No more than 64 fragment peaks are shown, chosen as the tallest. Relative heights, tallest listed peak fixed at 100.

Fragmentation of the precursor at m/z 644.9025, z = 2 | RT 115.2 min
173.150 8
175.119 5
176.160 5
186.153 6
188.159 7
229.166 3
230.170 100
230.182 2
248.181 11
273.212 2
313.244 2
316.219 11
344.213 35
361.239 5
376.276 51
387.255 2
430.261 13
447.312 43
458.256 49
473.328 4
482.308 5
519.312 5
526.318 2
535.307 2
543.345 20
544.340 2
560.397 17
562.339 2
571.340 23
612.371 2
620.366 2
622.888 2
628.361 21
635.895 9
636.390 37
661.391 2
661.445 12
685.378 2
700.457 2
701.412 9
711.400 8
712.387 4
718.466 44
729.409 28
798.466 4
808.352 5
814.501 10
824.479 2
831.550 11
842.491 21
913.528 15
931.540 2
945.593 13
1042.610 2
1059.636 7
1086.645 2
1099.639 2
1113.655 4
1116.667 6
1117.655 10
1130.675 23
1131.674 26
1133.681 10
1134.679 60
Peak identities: 230.170 is intact tag; 316.219 is a1; 344.213 is b1; 376.276 is y1; 430.261 is a2; 447.312 is y2; 458.256 is b2; 543.345 is a3; 560.397 is y3; 571.340 is b3; 628.361 is b4; 635.895 is precursor-H2O 2+; 636.390 is precursor-NH3 2+; 661.445 is y4; 700.457 is y5-H2O; 701.412 is a5; 711.400 is b5-H2O; 712.387 is b5-NH3; 718.466 is y5; 729.409 is b5; 814.501 is a6; 824.479 is b6-H2O; 831.550 is y6; 842.491 is b6; 913.528 is b7; 945.593 is y7
Best match: [TMT6plex]-NNLGTIAK[TMT6plex]
Assignment confidence: 99%
Calculated mass: 1287.7916 Da; Cleavages seen: 7 of 7; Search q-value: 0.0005; Residues the ladder does not order: none

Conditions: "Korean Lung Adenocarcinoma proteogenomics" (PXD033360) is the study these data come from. Sample species: Homo sapiens. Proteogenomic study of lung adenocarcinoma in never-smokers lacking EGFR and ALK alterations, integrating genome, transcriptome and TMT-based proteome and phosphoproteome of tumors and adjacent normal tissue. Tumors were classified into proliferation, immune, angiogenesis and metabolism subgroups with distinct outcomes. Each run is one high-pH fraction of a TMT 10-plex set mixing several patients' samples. Recorded for this sample: material: lung tissue; clinical group: never-smoker lung adenocarcinoma without EGFR or ALK alteration; extract: tryptic peptides, high-pH reversed-phase fraction, global proteome; fraction: 10. Protease used: trypsin. MS instrument: Q Exactive | fragmentation: HCD.